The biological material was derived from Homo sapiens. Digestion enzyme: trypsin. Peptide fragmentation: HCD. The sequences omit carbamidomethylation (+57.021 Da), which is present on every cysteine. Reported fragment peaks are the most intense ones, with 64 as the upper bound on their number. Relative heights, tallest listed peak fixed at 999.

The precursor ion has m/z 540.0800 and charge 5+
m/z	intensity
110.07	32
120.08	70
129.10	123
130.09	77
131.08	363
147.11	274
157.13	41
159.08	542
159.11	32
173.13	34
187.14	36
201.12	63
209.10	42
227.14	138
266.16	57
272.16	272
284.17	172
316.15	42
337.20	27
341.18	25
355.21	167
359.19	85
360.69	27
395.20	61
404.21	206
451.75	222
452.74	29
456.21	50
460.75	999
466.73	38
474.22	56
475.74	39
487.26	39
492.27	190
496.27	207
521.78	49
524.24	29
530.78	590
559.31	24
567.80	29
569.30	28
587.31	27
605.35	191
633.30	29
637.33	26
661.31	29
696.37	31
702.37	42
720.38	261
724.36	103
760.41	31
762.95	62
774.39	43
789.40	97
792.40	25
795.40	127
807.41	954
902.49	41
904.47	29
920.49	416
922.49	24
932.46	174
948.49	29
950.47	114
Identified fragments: imm. F at 120.08, y1-18 at 129.10, y1-17 at 130.09, y1 at 147.11, y14^2+ at 762.95
Rank 1: [+43.0058]-NINADEAAAMGAVYQ[+0.9840]AAALSKAFKVK
Chance of being right: 30%
Close rivals: GANPGFHEAIGDVLALSVSTPEHLHK [10%]; [+43.0058]-NIN[+0.9840]ADEAAAMGAVYQAAALSKAFKVK [10%]; [+43.0058]-N[+0.9840]INADEAAAMGAVYQAAALSKAFKVK [5%]; other [45%]
Precursor neutral mass: 2695.364 Da